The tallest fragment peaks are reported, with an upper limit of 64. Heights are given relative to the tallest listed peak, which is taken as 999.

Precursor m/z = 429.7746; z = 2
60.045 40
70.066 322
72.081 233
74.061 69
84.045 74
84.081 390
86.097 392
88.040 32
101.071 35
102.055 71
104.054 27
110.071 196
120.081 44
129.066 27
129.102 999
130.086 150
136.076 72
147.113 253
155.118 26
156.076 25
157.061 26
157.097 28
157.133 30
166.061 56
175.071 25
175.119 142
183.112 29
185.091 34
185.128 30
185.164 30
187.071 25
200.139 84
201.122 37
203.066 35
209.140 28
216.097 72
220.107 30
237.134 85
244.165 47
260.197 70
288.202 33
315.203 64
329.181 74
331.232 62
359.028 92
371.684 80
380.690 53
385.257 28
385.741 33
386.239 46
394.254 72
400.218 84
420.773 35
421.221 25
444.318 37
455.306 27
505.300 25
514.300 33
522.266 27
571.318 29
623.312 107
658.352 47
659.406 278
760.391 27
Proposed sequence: AKSQIALK (secure)
Modified residues: none; Molecular formula: C38H71N11O11; Matched intensity: 54%; Backbone bonds with an ion: 6 of 7; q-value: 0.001; Taxon: Mus musculus; Measured neutral mass: 857.535 Da
Interpreted peaks: 147.113 [y1 +K] | 260.197 [y2 +L] | 331.232 [y3 +A] | 444.318 [y4 +I] | 659.406 [y6 +SQ] | 394.254 [y7++ +K] | 200.139 [b2 +AK] | 129.102 [y1-H2O] | 130.086 [y1-NH3] | 385.741 [y7-NH3++] | 183.112 [b2-NH3] | 329.181 [internal SQI] | 400.218 [internal SQIA] | 60.045 [immonium S] | 84.045 [immonium Q-NH3] | 84.081 [immonium K-NH3] | 86.097 [immonium L/I] | 101.071 [immonium Q]

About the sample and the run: Source species: Mus musculus. Recorded for this sample: material: whole brain; genotype: wild type (Grb2 fl/fl control). The enzyme used for digestion was trypsin. The instrument in this experiment was Q Exactive Plus; ions were fragmented by HCD.